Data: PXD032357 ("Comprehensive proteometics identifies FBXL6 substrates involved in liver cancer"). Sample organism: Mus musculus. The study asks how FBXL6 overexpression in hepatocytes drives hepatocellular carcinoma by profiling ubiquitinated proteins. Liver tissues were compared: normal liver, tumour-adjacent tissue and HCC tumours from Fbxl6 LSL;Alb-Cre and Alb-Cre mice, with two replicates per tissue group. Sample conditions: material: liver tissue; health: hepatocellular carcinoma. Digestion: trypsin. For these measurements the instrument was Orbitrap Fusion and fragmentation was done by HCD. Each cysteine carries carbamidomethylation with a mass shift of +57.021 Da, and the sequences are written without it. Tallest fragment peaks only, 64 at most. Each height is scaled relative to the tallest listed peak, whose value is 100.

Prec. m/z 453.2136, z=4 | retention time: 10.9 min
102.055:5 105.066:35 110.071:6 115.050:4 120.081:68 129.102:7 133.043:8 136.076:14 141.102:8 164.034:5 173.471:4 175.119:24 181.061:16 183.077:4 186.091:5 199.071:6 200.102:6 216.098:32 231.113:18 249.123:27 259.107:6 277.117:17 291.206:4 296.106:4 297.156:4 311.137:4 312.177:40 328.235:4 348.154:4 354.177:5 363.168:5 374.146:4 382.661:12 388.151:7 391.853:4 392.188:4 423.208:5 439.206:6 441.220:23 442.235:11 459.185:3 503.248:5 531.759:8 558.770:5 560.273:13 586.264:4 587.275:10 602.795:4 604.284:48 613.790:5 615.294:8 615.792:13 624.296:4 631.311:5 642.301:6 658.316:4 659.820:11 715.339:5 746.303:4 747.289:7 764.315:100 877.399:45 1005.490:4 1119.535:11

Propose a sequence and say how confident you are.
SQFEAQK(+114.04)ICYEHR - near certain, 99%

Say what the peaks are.
imm. E at 102.055, imm. H at 110.071, imm. F at 120.081, imm. C(cam) at 133.043, imm. Y at 136.076, y1 at 175.119, b2-NH3 at 199.071, internal AQ at 200.102, b2 at 216.098, internal FE-CO at 249.123, internal FE-H2O at 259.107, internal FE at 277.117, y2 at 312.177, internal FEA at 348.154, b3 at 363.168, y5-NH3^2 at 374.146, y5^2 at 382.661, y3-H2O at 423.208, y6^2 at 439.206, y3 at 441.220, y7^2 at 560.273, y4 at 604.284, y8-H2O^2 at 615.294, y8-NH3^2 at 615.792, y8^2 at 624.296, y9^2 at 659.820, y10-H2O^2 at 715.339, y5-H2O at 746.303, y5-NH3 at 747.289, y5 at 764.315, y6 at 877.399, y7 at 1119.535